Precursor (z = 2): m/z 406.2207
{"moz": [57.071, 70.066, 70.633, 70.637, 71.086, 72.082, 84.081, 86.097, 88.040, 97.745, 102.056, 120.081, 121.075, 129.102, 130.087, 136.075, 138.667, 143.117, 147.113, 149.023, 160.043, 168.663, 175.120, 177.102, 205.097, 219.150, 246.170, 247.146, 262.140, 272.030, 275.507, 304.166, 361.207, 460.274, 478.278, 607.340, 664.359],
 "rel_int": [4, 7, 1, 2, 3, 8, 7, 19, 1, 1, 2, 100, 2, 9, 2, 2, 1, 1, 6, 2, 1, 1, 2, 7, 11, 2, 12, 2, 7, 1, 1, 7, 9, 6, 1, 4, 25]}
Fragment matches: 147.113 [y1]; 262.140 [y2]; 361.207 [y3]; 460.274 [y4]; 607.340 [y5]; 664.359 [y6]; 205.097 [b2]; 129.102 [y1-H2O]; 130.087 [y1-NH3]; 177.102 [a2]; 304.166 [int(GFV)]; 72.082 [V immonium]; 84.081 [K-NH3 immonium]; 88.040 [D immonium]; 120.081 [F immonium]
Top hit: FGFVVDK, 99%
Modified residues: none
Elemental formula: C40H58N8O10
Theoretical neutral mass: 810.4276 Da
Precursor error: -0.9 ppm
Backbone bonds with an ion: 6 of 6
Species: Flavobacterium johnsoniae
Observed mass: 810.427 Da
Residues the ladder does not order: none

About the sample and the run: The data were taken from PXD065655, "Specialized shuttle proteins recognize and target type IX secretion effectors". The sample was obtained from Flavobacterium johnsoniae. Sample conditions: strain: CJ1827 (streptomycin-resistant derivative of ATCC 17061); material: cell lysate; medium: Casitone Yeast Extract (CYE); extract: anti-GFP co-immunoprecipitation after DSSO cross-linking. Proteolysis: trypsin. Analysis was carried out on Q Exactive Plus. The peak lists were processed by MaxQuant, which moves fragments of known charge to their 1+ m/z.